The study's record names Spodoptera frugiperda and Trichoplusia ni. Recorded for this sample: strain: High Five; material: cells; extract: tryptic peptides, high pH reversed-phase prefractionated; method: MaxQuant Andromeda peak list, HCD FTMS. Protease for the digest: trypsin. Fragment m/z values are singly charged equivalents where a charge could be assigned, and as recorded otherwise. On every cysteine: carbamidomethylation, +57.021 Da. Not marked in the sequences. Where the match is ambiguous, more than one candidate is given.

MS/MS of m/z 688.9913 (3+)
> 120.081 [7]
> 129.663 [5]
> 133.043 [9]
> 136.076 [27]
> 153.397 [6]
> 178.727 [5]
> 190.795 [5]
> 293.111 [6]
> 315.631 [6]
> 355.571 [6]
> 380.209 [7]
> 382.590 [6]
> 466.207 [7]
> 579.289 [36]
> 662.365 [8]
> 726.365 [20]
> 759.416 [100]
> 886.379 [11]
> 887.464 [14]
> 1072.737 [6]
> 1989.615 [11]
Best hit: DHVNLFCYEQPSTLWR - high
Mods: only the fixed ones
Chemical formula: C93H133N25O27S
Bond coverage: 7 of 15
Species: Trichoplusia ni
Measured neutral mass: 2063.952 Da
What each peak is: imm(F) at 120.08, imm(C(cam)) at 133.04, imm(Y) at 136.08, y6²⁺ at 380.21, b4 at 466.21, b5 at 579.29, y5 at 662.37, b6 at 726.37, y6 at 759.42, b7 at 886.38, y7 at 887.46